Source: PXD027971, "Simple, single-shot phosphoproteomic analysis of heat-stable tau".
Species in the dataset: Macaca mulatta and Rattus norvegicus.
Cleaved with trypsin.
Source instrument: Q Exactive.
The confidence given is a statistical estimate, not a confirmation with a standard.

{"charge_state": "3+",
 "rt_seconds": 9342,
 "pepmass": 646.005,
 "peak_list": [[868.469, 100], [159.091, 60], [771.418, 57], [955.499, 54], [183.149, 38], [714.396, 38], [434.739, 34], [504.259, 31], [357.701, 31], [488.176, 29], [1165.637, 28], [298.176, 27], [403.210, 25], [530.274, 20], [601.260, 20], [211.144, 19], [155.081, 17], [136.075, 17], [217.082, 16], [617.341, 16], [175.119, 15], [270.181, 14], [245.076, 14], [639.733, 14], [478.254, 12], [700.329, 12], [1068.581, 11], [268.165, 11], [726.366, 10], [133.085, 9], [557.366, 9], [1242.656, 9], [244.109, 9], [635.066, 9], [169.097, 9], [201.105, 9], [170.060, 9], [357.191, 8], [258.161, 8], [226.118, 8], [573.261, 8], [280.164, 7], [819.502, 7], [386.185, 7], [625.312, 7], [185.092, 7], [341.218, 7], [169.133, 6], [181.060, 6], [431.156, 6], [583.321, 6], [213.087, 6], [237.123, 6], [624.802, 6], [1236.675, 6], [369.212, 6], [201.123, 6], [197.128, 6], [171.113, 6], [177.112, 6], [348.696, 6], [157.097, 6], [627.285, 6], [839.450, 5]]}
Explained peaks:
mz,ion
175.119,y1+
403.210,y3+
504.259,y4+
617.341,y5+
714.396,y6+
357.701,y6++
771.418,y7+
868.469,y8+
434.739,y8++
955.499,y9+
478.254,y9++
1068.581,y10+
1165.637,y11+
583.321,y11++
1236.675,y12+
245.076,b2+
431.156,b3+
488.176,b4+
601.260,b5+
700.329,b6+
386.185,y3-NH3+
348.696,y6-H2O++
217.082,a2+
573.261,a5+
155.081,internal-PG
157.097,internal-SP-CO
169.097,internal-AP
171.113,internal-GL
183.149,internal-PI-CO
185.092,internal-SP
201.123,internal-IS
211.144,internal-PI
244.109,internal-WG
268.165,internal-VAP
270.181,internal-GLV
280.164,internal-PIS-H2O
298.176,internal-PIS
341.218,internal-GLVA
357.191,internal-WGL
369.212,internal-APIS
159.091,imm. W
Proposed peptide: DEWGLVAPISPGPLTPMR
Chance of being right: 0.99
Elemental formula: C88H138N22O25S; Monoisotopic mass: 1934.9924 Da; Cleavages seen: 15 of 17; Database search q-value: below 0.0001; Observed mass: 1934.993 Da